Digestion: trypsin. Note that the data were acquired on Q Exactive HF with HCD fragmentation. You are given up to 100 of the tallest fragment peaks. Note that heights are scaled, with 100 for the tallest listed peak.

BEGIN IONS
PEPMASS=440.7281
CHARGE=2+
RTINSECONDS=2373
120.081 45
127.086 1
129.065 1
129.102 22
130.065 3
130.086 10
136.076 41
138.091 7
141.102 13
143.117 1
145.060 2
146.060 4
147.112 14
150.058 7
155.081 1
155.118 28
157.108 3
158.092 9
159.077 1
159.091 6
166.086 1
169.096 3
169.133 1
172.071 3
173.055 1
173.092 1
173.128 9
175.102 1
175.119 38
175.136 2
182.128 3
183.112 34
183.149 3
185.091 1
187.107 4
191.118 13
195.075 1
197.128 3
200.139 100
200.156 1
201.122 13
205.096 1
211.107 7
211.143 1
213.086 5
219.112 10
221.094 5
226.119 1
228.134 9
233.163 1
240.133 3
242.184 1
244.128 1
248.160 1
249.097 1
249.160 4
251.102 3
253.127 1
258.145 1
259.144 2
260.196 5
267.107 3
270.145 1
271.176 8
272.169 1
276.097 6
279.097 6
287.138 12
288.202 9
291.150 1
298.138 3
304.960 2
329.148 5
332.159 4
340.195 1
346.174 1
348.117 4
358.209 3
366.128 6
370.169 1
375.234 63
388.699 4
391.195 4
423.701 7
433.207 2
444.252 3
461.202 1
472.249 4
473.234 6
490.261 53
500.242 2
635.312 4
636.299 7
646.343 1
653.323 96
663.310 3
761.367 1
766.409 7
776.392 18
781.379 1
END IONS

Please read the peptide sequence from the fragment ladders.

The precursor's neutral mass is 879.442 Da, given m/z 440.7281 and charge 2+.

y ladder (C-terminus first), start = water + proton (19.018):
y1 175.119: +156.101 = R
y2 288.202: +113.083 = L/I
y3 375.234: +87.032 = S
y4 490.261: +115.027 = D
y5 653.323: +163.062 = Y
y6 766.409: +113.086 = L/I
Going from the last y ion to the whole peptide (MH+): 114.04 = N

In the b series, reading runs from the N-terminus and begins at a proton (1.007):
b2 228.134: +227.127 = a gap (could be A + R, or L/I + N, or Q + V, in either order)
b3 391.195: +163.061 = Y

The peptide NLYDSIR is the match, with a theoretical mass of 879.445 Da. The ladders do not distinguish L from I.

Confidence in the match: 99%
Fragment ions:
- 136.08: Imm-Y
- 157.11: y1-H2O
- 158.09: y1-NH3
- 173.13: int. SI-CO
- 175.12: y1
- 183.11: int. SI-H2O
- 200.14: a2
- 201.12: int. SI
- 211.11: b2-NH3
- 228.13: b2
- 251.10: int. YD-CO
- 271.18: y2-NH3
- 279.10: int. YD
- 288.20: y2
- 348.12: int. YDS-H2O
- 358.21: y3-NH3
- 366.13: int. YDS
- 375.23: y3
- 391.20: b3
- 472.25: y4-H2O
- 473.23: y4-NH3
- 490.26: y4
- 635.31: y5-H2O
- 636.30: y5-NH3
- 653.32: y5
- 766.41: y6